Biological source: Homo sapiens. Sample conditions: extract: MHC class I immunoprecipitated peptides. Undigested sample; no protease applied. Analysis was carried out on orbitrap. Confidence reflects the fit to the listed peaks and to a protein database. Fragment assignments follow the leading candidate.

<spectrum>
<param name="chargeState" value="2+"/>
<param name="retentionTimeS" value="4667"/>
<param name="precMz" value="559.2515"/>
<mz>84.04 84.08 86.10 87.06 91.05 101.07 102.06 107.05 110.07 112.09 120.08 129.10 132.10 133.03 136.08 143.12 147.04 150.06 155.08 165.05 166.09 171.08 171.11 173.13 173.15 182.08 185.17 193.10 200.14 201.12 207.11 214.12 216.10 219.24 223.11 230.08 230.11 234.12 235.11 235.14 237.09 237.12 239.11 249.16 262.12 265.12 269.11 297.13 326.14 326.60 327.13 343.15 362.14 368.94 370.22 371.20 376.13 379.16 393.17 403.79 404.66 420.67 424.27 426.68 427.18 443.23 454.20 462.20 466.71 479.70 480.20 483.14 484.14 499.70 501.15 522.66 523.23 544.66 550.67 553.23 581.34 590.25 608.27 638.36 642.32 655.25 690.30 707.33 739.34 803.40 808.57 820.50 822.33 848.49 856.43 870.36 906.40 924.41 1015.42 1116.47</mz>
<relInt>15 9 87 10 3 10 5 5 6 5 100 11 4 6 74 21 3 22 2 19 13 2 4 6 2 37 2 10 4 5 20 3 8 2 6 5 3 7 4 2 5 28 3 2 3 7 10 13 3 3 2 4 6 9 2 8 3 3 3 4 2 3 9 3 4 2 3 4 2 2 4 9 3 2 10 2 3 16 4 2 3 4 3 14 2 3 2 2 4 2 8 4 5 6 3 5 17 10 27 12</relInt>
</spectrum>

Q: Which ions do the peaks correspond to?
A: 150.06 = y1 +M | 297.13 = y2 +F | 739.34 = y6 | 265.12 = b2 +TY | 379.16 = b3 +N | 608.27 = b5 +TQ | 707.33 = b6 +V | 362.14 = b3-NH3 | 462.20 = b4-H2O | 590.25 = b5-H2O | 690.30 = b6-NH3 | 237.12 = a2 | 443.23 = internal NTQV | 84.04 = immonium Q-NH3 | 87.06 = immonium N | 101.07 = immonium Q | 120.08 = immonium F | 136.08 = immonium Y

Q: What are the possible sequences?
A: TYNTQVNFM, 99%

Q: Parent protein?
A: Pre-mRNA-splicing factor SYF1 (XAB2, Q9HCS7), residues 733 to 741.

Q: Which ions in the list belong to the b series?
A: b2, b3, b5 and b6.